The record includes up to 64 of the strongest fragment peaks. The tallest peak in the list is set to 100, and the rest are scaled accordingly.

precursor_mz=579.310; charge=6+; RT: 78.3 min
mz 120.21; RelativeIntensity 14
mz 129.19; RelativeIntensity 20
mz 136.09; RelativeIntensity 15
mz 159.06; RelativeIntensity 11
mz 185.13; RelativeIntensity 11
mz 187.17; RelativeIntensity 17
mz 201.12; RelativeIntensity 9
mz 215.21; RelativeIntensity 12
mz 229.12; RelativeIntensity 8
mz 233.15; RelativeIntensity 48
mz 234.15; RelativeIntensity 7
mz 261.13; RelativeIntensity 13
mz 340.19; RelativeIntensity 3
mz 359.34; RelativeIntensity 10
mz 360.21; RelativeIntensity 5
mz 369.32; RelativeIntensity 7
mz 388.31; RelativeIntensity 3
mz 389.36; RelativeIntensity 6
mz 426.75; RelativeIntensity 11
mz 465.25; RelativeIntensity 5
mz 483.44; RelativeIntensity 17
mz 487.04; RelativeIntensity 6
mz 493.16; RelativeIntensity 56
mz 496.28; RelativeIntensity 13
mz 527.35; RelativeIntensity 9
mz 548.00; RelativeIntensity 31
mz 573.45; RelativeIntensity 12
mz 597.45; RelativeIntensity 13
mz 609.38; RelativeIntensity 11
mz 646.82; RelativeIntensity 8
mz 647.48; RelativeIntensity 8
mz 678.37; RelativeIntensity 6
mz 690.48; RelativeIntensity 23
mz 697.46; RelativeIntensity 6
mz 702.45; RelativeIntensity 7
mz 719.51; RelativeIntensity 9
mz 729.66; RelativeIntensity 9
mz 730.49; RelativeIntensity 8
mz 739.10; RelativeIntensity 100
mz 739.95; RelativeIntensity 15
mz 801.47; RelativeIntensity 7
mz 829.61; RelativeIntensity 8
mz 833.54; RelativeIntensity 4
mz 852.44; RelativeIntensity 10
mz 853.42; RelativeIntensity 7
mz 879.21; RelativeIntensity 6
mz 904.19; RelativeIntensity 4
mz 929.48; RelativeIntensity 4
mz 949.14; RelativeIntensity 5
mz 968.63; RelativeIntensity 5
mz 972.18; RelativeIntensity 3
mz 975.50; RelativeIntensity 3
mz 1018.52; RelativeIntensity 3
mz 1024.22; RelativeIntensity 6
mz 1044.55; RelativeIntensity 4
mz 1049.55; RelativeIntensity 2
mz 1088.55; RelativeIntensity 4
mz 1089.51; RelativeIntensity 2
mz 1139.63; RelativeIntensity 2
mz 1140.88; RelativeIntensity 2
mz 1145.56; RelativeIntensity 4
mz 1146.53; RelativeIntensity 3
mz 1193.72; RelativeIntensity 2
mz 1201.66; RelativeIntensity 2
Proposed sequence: LTQDVLDIAREHHWVTYAEVEIDKLHALR
Reliability: 99%
Elemental formula: C156H244N44O46
Calculated monoisotopic mass: 3469.8106 Da
Backbone bonds with an ion: 12 of 28
Neutral mass: 3469.816 Da
Residues whose order the peaks leave open: L1-T2, Q3-W14, T16-Y17, A18-E19, A27-R29
Peak assignments: Imm-Y 136.09, Imm-W 159.06, a2 187.17, b2 215.21, y3 359.34, y6 2+ 369.32, y7 2+ 426.75, y8 2+ 483.44, y4 496.28, y9 2+ 548.00, y10 2+ 597.45, y5 609.38, y12 2+ 697.46, y6-H2O 719.51, y14 2+ 829.61, y7 852.44, y7 iso1 853.42, y15 2+ 879.21, b19 2+ 1139.63, y10 1193.72

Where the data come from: The enzyme used for digestion was trypsin. Fragmentation by HCD; spectra measured on Orbitrap Fusion. Expect fragment mass errors of up to 0.5 m/z.